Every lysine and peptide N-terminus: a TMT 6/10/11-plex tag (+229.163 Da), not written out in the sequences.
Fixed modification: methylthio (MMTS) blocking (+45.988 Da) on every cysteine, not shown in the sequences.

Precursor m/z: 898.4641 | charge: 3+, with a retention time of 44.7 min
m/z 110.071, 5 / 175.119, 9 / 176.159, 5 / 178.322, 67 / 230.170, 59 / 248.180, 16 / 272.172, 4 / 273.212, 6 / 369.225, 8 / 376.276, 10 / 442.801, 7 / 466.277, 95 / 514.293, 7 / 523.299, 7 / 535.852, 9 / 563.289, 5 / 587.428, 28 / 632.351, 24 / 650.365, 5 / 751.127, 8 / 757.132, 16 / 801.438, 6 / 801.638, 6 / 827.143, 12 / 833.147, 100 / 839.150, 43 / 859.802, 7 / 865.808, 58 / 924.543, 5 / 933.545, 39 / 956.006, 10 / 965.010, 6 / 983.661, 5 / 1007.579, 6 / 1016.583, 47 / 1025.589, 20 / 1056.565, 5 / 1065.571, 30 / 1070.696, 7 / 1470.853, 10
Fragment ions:
175.119  y1 +R
272.172  y2 +P
369.225  y3 +P
466.277  y4 +P
587.428  b1 +K
442.801  b4²⁺ +PLS
983.661  b5 +V
1070.696  b6 +S
535.852  b6²⁺
1470.853  b10
632.351  y6-H3PO4
933.545  b14-H3PO4²⁺
1065.571  b16-H3PO4²⁺
865.808  precursor-H3PO4³⁺
230.170  tag ion
Best candidate: KPLSVSPSTDGLRS(ph)PS(ph)PPPR - fairly confident, 95%
Mods: phosphorylation on S14 and phosphorylation on S16
Molecular formula: C106[13C]8H193N29[15N]2O39P2
Matched intensity: 48%
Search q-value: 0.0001
Measured neutral mass: 2692.370 Da
Residues the ladder does not order: P2-S4, P7-D10, G11-S16

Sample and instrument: The biological material was derived from Mus musculus. Recorded for this sample: strain: C57BL/6J; material: quadriceps muscle; extract: TiO2 phosphopeptide enrichment (acetyl-lysine flow-through); sex: male; mixed groups: young, aged, aged + Corylin, pooled reference. The digest was prepared with trypsin. Measurements were performed with Orbitrap Fusion Lumos as the instrument.